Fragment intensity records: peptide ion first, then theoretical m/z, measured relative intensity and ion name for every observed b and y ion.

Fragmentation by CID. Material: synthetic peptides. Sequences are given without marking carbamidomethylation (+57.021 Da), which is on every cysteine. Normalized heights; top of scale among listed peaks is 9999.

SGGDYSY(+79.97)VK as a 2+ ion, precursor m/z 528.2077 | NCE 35
202.082   2500 (b3), 246.181   1100 (y2), 317.109   4799 (b4), 370.157   400 (y5^2+), 427.670   700 (y6^2+), 456.181   2900 (y7^2+),
480.173   3701 (b5), 484.692   3100 (y8^2+), 489.211   2900 (y3), 567.205   900 (b6), 576.243   9999 (y4), 739.306   9701 (y5),
810.234   800 (b7), 854.333   5800 (y6), 909.303   1400 (b8), 911.355   4899 (y7), 968.376   400 (y8)

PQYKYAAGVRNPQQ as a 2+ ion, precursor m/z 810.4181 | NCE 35
226.119   100 (b2), 275.135   200 (y2), 372.188   1400 (y3), 389.182   1700 (b3), 486.231   700 (y4), 517.277   1700 (b4),
552.283   200 (y10^2+), 567.806   200 (b10^2+), 616.331   600 (y11^2+), 624.828   600 (b11^2+), 642.332   4799 (y5), 673.354   500 (b12^2+),
680.340   2199 (b5), 697.862   3300 (y12^2+), 737.383   9999 (b13^2+), 741.400   1400 (y6), 751.377   2400 (b6), 761.892   700 (y13^2+),
798.422   3501 (y7), 822.414   1899 (b7), 869.459   4699 (y8), 879.436   700 (b8), 940.496   6201 (y9), 978.504   3200 (b9),
1103.559   8100 (y10), 1134.605   1600 (b10), 1231.654   1999 (y11), 1248.648   3000 (b11), 1345.701   100 (b12), 1394.718   1300 (y12),
1473.760   100 (b13)

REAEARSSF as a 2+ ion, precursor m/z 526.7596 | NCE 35
166.086   1017 (y1), 253.118   678 (y2), 286.151   678 (b2), 340.150   508 (y3), 348.669   678 (y6^2+), 357.188   5253 (b3),
384.188   170 (y7^2+), 400.704   1694 (b7^2+), 444.220   5082 (b8^2+), 448.709   170 (y8^2+), 486.231   9491 (b4), 496.251   339 (y4),
557.268   1356 (b5), 567.289   9999 (y5), 696.331   2033 (y6), 767.368   2373 (y7), 896.411   2373 (y8)

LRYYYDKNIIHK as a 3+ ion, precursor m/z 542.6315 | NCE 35
270.192   500 (b2), 284.172   800 (y2), 312.695   500 (y5^2+), 376.742   2099 (y6^2+), 380.195   300 (b5^2+), 397.256   900 (y3),
433.256   300 (b3), 434.256   300 (y7^2+), 437.708   200 (b6^2+), 501.756   600 (b7^2+), 510.340   1200 (y4), 515.788   300 (y8^2+),
558.777   1000 (b8^2+), 596.319   1600 (b4), 597.319   500 (y9^2+), 615.319   1700 (b9^2+), 624.383   2700 (y5), 671.861   1000 (b10^2+),
678.851   400 (y10^2+), 740.391   9999 (b11^2+), 752.478   300 (y6), 759.382   1899 (b5), 867.505   300 (y7), 874.409   5600 (b6),
1002.504   1100 (b7), 1342.715   200 (b10)

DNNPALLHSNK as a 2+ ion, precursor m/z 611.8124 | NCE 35
230.077   1899 (b2), 261.156   300 (y2), 344.120   800 (b3), 348.188   1800 (y3), 440.256   1300 (y8^2+), 441.173   200 (b4),
485.247   3601 (y4), 497.277   3300 (y9^2+), 512.210   500 (b5), 538.760   200 (b10^2+), 554.299   4599 (y10^2+), 598.331   3100 (y5),
625.294   600 (b6), 711.415   1800 (y6), 738.378   800 (b7), 782.452   800 (y7), 875.437   1999 (b8), 879.505   9999 (y8),
962.469   500 (b9), 993.548   700 (y9), 1076.512   500 (b10)

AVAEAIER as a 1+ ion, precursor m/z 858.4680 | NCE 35
304.162   200 (y2), 371.193   700 (b4), 417.246   300 (y3), 442.230   2199 (b5), 488.283   9999 (y4), 555.314   1600 (b6),
617.325   500 (y5), 684.356   1300 (b7), 688.362   900 (y6), 787.431   400 (y7)